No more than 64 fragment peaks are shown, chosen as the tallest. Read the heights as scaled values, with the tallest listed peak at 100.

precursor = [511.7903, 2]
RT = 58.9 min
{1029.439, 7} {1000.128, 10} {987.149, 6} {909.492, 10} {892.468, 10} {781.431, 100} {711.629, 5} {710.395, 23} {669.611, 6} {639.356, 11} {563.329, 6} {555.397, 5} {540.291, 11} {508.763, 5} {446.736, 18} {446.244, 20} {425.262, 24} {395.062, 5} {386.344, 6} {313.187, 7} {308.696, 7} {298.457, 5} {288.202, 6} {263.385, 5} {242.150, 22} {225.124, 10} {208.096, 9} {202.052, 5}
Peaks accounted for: y2 288.202; y3 425.262; y4 540.291; y5 639.356; y6 710.395; y7 781.431; y8 909.492; b2 242.150; b3 313.187; y8-NH3 892.468; y8-H2O^2+ 446.244; y8-NH3^2+ 446.736; b2-NH3 225.124
Suggested sequence: IQAAVDHLR, probability 0.99
Formula: C44H75N15O13 | Bond coverage: 7 of 8 | Species: Chlorobaculum tepidum

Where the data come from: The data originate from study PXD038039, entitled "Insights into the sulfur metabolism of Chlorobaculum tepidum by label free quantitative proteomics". The sample was obtained from Chlorobaculum tepidum TLS. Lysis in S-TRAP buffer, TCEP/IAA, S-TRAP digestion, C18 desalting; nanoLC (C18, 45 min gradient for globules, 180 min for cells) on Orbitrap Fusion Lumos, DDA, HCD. Conditions of this sample: material: whole cell lysate; time: 20 hours post incubation. Digested with trypsin. The data were collected using HCD fragmentation.